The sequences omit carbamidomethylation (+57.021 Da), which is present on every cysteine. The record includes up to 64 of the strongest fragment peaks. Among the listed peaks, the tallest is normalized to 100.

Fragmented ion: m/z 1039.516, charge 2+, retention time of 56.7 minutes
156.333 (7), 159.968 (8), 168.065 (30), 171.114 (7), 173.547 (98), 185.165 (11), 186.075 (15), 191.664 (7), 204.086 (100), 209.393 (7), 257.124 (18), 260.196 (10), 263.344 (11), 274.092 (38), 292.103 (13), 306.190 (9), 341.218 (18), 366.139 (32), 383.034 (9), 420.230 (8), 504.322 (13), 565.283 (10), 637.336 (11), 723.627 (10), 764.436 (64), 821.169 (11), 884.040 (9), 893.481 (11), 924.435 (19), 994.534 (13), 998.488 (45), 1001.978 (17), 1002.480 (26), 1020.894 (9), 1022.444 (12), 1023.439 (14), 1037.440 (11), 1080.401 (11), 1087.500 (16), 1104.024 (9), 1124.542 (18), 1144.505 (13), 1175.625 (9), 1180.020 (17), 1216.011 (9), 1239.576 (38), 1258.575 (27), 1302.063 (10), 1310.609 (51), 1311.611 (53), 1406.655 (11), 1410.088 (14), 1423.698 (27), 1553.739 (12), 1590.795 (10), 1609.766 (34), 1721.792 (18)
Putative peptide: VLQQGEIADCAEPYMIIK - 0.99
Modified residues: only the fixed ones
Molecular formula: C91H148N22O29S2
Explained intensity: 33%
Bonds covered: 10 of 17
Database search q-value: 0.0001
Peak annotations: a2 at 185.165 | y2 at 260.196 | b3 at 341.218 | y4 at 504.322 | b6-18 at 637.336 | y6 at 764.436 | y7 at 893.481 | y16-18^2 at 924.435 | y9 at 1124.542 | y10 at 1239.576 | y11 at 1310.609 | y11 iso1 at 1311.611 | y12-17 at 1406.655 | y12 at 1423.698 | y14 at 1609.766

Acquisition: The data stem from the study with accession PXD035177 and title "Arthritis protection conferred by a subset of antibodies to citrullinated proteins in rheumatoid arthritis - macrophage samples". Taxonomy: Mus musculus. Sample conditions: material: macrophage protein extract; treatment: LPS stimulation overnight; dose: 500 ng/ml LPS; extract: immunoprecipitation with biotinylated monoclonal antibody. Proteolysis was carried out with trypsin. The mass spectrometer used was Orbitrap Fusion Lumos, with HCD as the fragmentation method.